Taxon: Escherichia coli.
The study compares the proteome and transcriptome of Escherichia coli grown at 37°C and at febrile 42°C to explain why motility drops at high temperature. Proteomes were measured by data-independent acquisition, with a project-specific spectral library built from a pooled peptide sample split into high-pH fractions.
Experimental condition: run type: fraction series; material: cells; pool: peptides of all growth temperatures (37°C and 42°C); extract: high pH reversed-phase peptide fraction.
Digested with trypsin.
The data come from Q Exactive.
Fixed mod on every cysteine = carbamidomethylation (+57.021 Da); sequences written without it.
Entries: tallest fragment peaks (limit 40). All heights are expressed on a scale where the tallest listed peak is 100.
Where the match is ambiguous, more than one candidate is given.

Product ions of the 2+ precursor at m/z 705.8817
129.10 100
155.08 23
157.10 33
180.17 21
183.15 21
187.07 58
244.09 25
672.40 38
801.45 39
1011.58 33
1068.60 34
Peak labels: 129.10 (a2) | 155.08 (int. GP) | 157.10 (b2) | 187.07 (int. GE) | 244.09 (int. GEG) | 672.40 (y6) | 801.45 (y7) | 1011.58 (y9) | 1068.60 (y10)
Top hit: GVGEGPIEAIIEAR
Chance of being right: 0.90
Modified residues: none; Calculated mass: 1409.7514 Da; Precursor error: -1.8 ppm; Backbone bonds with an ion: 5 of 13; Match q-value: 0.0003; Protein: DNA polymerase III subunit alpha (dnaE, Q8X8X5); Residues: 840-853; Organism: Escherichia coli; Precursor neutral mass: 1409.749 Da; Residues whose order the peaks leave open: G1-V2, G3-E4, P6-I7, A9-R14